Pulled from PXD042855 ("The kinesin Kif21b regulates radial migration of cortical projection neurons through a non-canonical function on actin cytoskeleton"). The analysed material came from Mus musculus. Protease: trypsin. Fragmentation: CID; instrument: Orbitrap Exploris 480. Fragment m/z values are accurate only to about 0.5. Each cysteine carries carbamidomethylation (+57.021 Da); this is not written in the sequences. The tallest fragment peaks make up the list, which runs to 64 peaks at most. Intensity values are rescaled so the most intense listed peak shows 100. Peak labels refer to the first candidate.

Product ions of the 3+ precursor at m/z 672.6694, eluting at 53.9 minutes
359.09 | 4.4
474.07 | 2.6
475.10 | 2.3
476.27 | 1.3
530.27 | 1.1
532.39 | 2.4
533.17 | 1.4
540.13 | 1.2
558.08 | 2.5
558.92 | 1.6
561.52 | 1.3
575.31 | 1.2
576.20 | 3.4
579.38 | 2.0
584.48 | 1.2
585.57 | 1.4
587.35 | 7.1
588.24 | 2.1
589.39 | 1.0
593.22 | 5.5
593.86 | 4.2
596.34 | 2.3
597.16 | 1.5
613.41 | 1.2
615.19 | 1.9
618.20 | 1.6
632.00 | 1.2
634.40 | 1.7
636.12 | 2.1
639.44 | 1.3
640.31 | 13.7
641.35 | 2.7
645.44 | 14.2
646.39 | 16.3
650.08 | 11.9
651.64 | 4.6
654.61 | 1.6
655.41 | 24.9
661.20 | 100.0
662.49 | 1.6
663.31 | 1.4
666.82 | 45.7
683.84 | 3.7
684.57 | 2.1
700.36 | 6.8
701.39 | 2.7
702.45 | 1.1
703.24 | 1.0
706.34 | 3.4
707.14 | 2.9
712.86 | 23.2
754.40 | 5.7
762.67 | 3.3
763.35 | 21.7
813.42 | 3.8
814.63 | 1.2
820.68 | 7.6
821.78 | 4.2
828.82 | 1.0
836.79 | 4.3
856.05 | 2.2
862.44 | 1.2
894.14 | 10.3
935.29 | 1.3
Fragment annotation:
mz,ion
359.09,y3
587.35,y5
700.36,y6
813.42,y7
640.31,y11++
683.84,y12++
712.86,y13++
894.14,y16++
650.08,b6
576.20,b5-NH3
666.82,prec-H2O+++
588.24,y5 M+1
701.39,y6 M+1
Putative peptide: QTDM[Oxidation]TGSSQNHLLLDALR (confidence 99%)
Modified residues: oxidation on M4
Molecular formula: C82H138N26O31S
Mass error: +6.0 ppm
Bonds covered: 8 of 17
Measured neutral mass: 2014.986 Da